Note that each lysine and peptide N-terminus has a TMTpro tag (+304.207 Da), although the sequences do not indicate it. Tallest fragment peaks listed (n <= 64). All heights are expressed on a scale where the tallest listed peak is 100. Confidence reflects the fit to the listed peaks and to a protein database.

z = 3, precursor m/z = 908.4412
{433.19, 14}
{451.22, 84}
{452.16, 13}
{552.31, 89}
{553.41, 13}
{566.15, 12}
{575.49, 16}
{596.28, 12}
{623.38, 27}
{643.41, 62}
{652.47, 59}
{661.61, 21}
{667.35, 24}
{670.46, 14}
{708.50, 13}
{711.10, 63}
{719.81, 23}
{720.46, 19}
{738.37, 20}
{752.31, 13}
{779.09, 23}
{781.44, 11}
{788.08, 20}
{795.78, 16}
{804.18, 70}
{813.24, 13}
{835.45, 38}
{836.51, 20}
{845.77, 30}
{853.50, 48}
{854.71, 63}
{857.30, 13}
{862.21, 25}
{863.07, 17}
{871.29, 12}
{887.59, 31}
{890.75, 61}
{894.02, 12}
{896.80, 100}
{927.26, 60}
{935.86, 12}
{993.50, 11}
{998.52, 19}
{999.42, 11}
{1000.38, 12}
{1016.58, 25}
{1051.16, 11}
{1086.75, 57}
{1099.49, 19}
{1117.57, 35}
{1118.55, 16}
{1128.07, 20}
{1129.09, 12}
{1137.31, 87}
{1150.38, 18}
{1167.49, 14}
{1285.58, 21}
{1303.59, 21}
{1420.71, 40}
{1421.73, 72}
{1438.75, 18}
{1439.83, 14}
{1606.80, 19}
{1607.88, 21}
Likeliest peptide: QYANDN[-17.0265]GVDGVWTYDDATK [60%]; or QYAN[-17.0265]DNGVDGVWTYDDATK [10%]
Too few site-determining ions to place the modification firmly.
Fragment matches for the leading candidate: y2 at 552.31 | b18++ at 1137.31 | y1 at 451.22 | b12++ at 804.18 | b11++ at 711.10 | b13++ at 854.71 | b10-H2O++ or y8++ at 652.47 | b17++ at 1086.75 | y5 at 853.50 | b11 at 1420.71 | y5-H2O at 835.45 | y7 at 1117.57 | y3 at 623.38 | y6 at 1016.58 | b3 at 667.35 | b10++ at 661.61 | y8-H2O at 1285.58 | b12 isotope at 1607.88 | y8 or b10-H2O at 1303.59 | b18-H2O++ at 1128.07 | y11++ at 788.08 | y4 at 738.37 | y5-H2O isotope at 836.51 | y4-H2O at 720.46 | y6-H2O at 998.52 | y7-H2O at 1099.49 | b12 at 1606.80 | y7 isotope at 1118.55 | b1 at 433.19 | y1 isotope at 452.16 | y2 isotope at 553.41 | b2 at 596.28 | b14++ at 935.86 | b6 at 993.50 | b16++ at 1051.16 | y6-H2O isotope at 999.42 | b4 at 781.44

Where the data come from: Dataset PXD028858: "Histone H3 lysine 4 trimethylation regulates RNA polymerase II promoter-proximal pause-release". Derived from Mus musculus. The sample: strain: E14 embryonic stem cells, DPY30-mAID; material: cells; extract: immunoprecipitate; mixed conditions: vehicle (DMSO) 0 h and auxin 8 h; anti-RNA polymerase II and IgG control pull-downs. Digest: trypsin. The spectra come from Orbitrap Fusion Lumos, and fragmentation was by CID. Fragment tolerance: 0.5 m/z.